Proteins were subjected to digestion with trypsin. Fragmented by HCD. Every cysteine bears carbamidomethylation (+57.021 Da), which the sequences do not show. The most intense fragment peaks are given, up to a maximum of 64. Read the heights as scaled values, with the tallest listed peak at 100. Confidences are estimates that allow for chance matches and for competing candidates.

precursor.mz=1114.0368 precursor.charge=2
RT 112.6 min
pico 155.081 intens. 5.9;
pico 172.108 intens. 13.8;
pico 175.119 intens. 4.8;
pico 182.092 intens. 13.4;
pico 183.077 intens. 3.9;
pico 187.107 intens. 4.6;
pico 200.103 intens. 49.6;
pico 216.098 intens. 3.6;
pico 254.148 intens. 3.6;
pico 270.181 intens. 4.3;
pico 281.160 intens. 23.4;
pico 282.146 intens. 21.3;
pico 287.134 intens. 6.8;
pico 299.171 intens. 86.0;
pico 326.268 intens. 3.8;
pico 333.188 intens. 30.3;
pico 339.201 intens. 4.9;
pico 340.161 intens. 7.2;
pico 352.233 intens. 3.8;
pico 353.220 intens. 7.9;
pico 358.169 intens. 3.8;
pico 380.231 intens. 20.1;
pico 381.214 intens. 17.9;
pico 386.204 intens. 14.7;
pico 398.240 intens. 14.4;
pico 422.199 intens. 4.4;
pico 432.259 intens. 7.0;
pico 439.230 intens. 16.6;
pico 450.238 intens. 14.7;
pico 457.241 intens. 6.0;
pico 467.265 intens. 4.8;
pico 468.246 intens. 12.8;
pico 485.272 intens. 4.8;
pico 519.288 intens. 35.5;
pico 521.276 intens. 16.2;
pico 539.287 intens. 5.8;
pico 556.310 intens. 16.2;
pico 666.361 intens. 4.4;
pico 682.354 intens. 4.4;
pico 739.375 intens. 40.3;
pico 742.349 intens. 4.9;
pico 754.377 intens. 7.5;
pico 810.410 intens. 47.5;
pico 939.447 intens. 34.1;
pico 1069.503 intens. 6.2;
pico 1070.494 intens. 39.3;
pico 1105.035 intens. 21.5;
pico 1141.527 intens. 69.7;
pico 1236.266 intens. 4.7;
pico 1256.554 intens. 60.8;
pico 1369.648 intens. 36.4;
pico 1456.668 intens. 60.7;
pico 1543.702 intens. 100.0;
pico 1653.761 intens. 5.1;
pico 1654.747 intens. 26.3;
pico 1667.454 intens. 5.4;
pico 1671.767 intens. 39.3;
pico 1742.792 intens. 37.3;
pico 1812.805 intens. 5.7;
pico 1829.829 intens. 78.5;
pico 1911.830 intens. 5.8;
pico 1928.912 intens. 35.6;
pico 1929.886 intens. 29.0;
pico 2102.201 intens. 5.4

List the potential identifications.
1) QAVVSAQSSLDAMEAGYSVGTR (99%)

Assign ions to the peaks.
175.12: y1, 333.19: y3, 432.26: y4, 519.29: y5, 682.35: y6, 739.38: y7, 810.41: y8, 939.45: y9, 1070.49: y10, 1141.53: y11, 1256.55: y12, 1369.65: y13, 1456.67: y14, 1543.70: y15, 1671.77: y16, 1742.79: y17, 1829.83: y18, 1928.91: y19, 200.10: b2, 299.17: b3, 398.24: b4, 485.27: b5, 556.31: b6, 1653.76: y16-H2O, 1654.75: y16-NH3, 1812.81: y18-NH3, 182.09: b2-H2O, 183.08: b2-NH3, 281.16: b3-H2O, 282.15: b3-NH3, 380.23: b4-H2O, 381.21: b4-NH3, 467.27: b5-H2O, 468.25: b5-NH3, 539.29: b6-NH3, 666.36: b7-H2O, 754.38: b8-NH3, 1069.50: b11-NH3, 172.11: a2, 1105.04: prec-H2O^2, 187.11: int VS, 216.10: int QS, 270.18: int AVV, 287.13: int SAQ, 386.20: int VSAQ

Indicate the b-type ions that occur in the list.
b2, b3, b4, b5 and b6.